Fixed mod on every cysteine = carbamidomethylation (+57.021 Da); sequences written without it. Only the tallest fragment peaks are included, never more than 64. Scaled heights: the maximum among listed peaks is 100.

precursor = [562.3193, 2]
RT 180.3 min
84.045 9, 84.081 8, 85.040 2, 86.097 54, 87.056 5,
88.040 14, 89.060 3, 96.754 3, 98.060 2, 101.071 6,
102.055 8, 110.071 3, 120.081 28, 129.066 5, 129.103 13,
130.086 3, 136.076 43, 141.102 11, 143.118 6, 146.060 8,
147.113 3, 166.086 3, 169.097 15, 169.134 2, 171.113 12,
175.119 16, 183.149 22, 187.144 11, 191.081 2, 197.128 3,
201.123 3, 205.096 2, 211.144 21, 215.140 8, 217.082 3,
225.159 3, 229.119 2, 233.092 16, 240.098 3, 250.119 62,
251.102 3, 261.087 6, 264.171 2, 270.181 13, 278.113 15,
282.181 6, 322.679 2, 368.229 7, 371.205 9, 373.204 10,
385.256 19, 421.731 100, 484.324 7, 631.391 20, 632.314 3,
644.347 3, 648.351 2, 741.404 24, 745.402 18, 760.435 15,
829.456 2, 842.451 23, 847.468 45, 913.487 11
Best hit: LPAPPLCSLR
Posterior probability: 99%
Mods: only the fixed ones | Theoretical neutral mass: 1122.6220 Da | Explained intensity: 35% | Bonds covered: 5 of 9 | From protein: Uncharacterized protein (TRIADDRAFT_54273, B3RRK3)
Fragment annotation:
m/z 421.731: y7^2
m/z 86.097: immonium L/I
m/z 842.451: y7
m/z 183.149: a2
m/z 211.144: b2
m/z 745.402: y6
m/z 175.119: y1
m/z 913.487: y8
m/z 373.204: y6^2
m/z 282.181: b3
m/z 648.351: y5
m/z 264.171: b3-18
Apparently also in the isolation window: NYSEFVPLR, 2+, precursor 562.79. Ions: b2 278.113, y3 385.256, y4 484.324, y5 631.391, y6 760.435, y7 847.468

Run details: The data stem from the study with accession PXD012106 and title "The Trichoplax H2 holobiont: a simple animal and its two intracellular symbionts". Species sampled: Trichoplax sp. H2. Conditions of this sample: material: whole animals. Digestion was done with trypsin. Which instrument and fragmentation? Q Exactive and HCD.